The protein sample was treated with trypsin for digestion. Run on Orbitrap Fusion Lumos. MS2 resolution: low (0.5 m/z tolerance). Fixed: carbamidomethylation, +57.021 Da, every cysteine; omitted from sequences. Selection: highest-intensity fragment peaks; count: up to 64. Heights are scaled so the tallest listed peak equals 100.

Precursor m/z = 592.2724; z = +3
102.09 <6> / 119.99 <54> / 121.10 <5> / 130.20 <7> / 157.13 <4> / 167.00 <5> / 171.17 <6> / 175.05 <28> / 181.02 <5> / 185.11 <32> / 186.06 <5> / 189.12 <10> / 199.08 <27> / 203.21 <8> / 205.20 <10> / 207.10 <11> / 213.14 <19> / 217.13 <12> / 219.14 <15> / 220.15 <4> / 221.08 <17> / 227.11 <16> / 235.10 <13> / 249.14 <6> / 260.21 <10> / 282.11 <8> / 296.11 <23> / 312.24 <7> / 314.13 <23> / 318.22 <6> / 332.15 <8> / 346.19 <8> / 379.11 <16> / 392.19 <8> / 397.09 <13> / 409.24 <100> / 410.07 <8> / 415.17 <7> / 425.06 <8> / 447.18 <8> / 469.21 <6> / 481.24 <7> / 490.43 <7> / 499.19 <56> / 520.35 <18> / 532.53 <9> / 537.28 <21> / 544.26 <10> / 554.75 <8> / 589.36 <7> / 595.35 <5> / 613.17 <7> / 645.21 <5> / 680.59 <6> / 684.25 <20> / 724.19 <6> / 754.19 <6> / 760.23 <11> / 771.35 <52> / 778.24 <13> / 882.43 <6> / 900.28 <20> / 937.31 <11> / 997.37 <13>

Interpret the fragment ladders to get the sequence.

Precursor neutral mass is 1773.795 Da (m/z 592.2724, charge state 3+).

In the y series, reading runs from the C-terminus and begins at water plus a proton (19.018):
y1 175.05: +156.03 = R
y2 312.24: +137.19 = H
y3 409.24: +97.00 = P
y4 537.28: +128.04 = K/Q
y5 684.25: +146.97 = F
y6 771.35: +87.10 = S
y7 900.28: +128.93 = E
y8 997.37: +97.09 = P
End of the y ladder to MH+: 777.43 = a gap, left open

b series, N-terminal end first, starting from the mass of a proton (1.007):
b2 213.14: +212.13 = a gap consistent with D + P, or L/I + V
b3 314.13: +100.99 = T
b4 415.17: +101.04 = T
b(n) 778.24: +363.07 = a gap, left open

Putting the steps together: <gap 212.13>TT<gap 363.07>PESF(K/Q)PHR. This is not a full sequence.

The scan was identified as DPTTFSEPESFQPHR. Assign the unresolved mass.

Gap 212.13 -> DP (212.080)
Gap 363.07 -> FSE (363.143)
Whole peptide: calculated 1773.796 Da, measured 1773.795.

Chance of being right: 0.99
Ion assignments:
409.24,y3
499.19,y8(2+)
119.99,imm F
771.35,y6
185.11,a2
175.05,y1
314.13,b3
296.11,b3-18
537.28,y4
900.28,y7
684.25,y5
213.14,b2
997.37,y8
778.24,b7
397.09,b4-18
760.23,b7-18
544.26,b5-18
205.20,y3(2+)
554.75,y9-18(2+)
410.07,y3 M+1
392.19,y3-17
312.24,y2
415.17,b4
882.43,y7-18